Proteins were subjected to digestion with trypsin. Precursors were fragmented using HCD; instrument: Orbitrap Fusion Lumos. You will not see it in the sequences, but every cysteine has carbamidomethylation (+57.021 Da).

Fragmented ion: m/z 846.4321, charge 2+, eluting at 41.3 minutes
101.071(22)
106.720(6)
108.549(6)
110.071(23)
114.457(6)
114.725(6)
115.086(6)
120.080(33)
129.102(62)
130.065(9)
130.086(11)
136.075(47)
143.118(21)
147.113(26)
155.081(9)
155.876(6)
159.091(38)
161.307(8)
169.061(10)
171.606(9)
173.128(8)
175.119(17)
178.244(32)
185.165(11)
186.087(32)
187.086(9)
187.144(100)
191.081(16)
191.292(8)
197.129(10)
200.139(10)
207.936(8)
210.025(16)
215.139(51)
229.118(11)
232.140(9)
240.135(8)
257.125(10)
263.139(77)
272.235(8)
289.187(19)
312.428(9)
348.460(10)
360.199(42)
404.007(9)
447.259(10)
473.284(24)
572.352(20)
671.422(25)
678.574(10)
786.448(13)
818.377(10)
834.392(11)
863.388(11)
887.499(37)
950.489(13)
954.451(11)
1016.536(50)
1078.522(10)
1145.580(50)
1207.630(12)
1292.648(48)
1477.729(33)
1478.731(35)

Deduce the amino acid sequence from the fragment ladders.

The precursor ion at m/z 846.4321 carries charge 2+, so its neutral mass is 1690.850 Da.

From a start of water plus a proton (19.018), the y ions read from the C-terminal end:
y1 175.119: +156.101 = R
y2 232.140: +57.021 = G
y(n) 360.199: +128.059 = possibly Q, or A + G (order not shown)
y(n) 473.284: +113.085 = L/I
y(n) 572.352: +99.068 = V
y(n) 671.422: +99.070 = V
y(n) 786.448: +115.026 = D
y(n) 887.499: +101.051 = T
y(n) 1016.536: +129.037 = E
y(n) 1145.580: +129.044 = E
y(n) 1292.648: +147.068 = F
y(n) 1477.729: +185.081 = possibly A + N, or G + Q (order not shown)
From the last y ion to the whole peptide (MH+): 214.13 = possibly L/I + T (order not shown)

From these steps alone: <gap 214.13><gap 185.081>FEETDVVL<gap 128.059>GR. Each L may be isoleucine.

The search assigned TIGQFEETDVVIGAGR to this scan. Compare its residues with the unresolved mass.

214.13 Da is TI, whose residues add up to 214.132.
185.081 Da is GQ, whose residues add up to 185.080.
128.059 Da is GA, whose residues add up to 128.059.
Total: 1690.853 Da calculated, 1690.850 Da from the precursor.

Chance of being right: 99%
Peak assignments: y1 at 175.119, y2 at 232.140, y4 at 360.199, y5 at 473.284, y6 at 572.352, y7 at 671.422, y8 at 786.448, y9 at 887.499, y10 at 1016.536, y11 at 1145.580, y12 at 1292.648, y14 at 1477.729, b2 at 215.139, b2-H2O at 197.129, a2 at 187.144, int GQ at 186.087, imm Q at 101.071, imm F at 120.080, y14 iso1 at 1478.731